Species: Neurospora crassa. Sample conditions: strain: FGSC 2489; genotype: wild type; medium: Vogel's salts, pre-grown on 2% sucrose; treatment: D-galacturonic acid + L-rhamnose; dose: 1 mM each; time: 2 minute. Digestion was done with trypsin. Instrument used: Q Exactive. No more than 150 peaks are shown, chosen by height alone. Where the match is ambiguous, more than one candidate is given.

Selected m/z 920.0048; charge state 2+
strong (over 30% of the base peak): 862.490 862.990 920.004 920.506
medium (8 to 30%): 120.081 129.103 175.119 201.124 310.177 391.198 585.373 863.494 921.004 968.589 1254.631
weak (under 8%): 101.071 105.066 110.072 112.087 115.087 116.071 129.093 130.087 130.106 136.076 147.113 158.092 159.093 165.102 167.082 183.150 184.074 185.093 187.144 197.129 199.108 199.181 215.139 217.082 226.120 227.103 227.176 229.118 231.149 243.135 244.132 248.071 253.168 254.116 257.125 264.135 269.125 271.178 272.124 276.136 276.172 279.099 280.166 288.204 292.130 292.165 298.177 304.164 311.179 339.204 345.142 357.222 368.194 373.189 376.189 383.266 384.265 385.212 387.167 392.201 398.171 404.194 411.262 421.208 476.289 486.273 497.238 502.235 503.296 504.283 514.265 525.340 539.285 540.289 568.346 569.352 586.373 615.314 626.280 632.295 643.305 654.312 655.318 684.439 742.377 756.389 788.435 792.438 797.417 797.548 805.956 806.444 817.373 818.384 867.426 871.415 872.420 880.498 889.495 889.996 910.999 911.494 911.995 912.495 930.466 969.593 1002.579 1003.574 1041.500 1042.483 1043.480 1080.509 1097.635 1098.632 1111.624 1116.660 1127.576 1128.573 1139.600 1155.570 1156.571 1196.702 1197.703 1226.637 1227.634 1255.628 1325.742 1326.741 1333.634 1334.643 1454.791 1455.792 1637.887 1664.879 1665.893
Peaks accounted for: y1 +R (175.119) | y2 +I (288.204) | y5 +PSL (585.373) | y6 +V (684.439) | y9 +GNI (968.589) | y10 +E (1097.635) | y11 +V (1196.702) | y12 +E (1325.742) | y13 +E (1454.791) | y14++ +R (805.956) | y15++ +L (862.490) | b2 +DL (229.118) | b4 +RE (514.265) | b5 +E (643.305) | b6 +V (742.377) | b7 +E (871.415) | b9 +GN (1042.483) | b10 +I (1155.570) | b11 +V (1254.631) | b15 (1664.879) | y1-NH3 (158.092) | y2-NH3 (271.178) | y3-NH3 (384.265) | y5-NH3 (568.346) | y9-NH3++ (476.289) | b3-NH3 (368.194) | b4-NH3 (497.238) | b5-NH3 (626.280) | b12-NH3 (1334.643) | a2 (201.124) | a3 (357.222) | a5 (615.314) | a10 (1127.576) | a11 (1226.637) | prec-H2O++ (910.999) | prec-NH3++ (911.494) | prec++ (920.004) | internal PS-H2O (167.082) | internal PS (185.093) | internal VP (197.129) | internal LI-CO (199.181) | internal LI (227.176) | internal PSL-H2O (280.166) | internal PSL (298.177) | internal PSLI (411.262) | R-NH3 immonium (112.087) | y5-NH3 iso1 (569.352) | y5 iso1 (586.373) | y15++ iso1 (862.990) | y15++ iso2 (863.494) | b7 iso1 (872.420) | prec-NH3++ iso1 (911.995) | prec-NH3++ iso2 (912.495) | prec++ iso1 (920.506) | prec++ iso2 (921.004) | y9 iso1 (969.593) | b9 iso1 (1043.480) | y10 iso1 (1098.632) | a10 iso1 (1128.573) | b10 iso1 (1156.571) | y11 iso1 (1197.703) | a11 iso1 (1227.634) | b11 iso1 (1255.628) | y12 iso1 (1326.741) | y13 iso1 (1455.792) | b15 iso1 (1665.893)
Suggested sequence: DLREEVEGNIVPSLIR (firm)
PTMs: none; Calculated monoisotopic mass: 1837.9898 Da; Mass error: +2.9 ppm; Backbone bonds with an ion: 12 of 15; Neutral mass: 1837.995 Da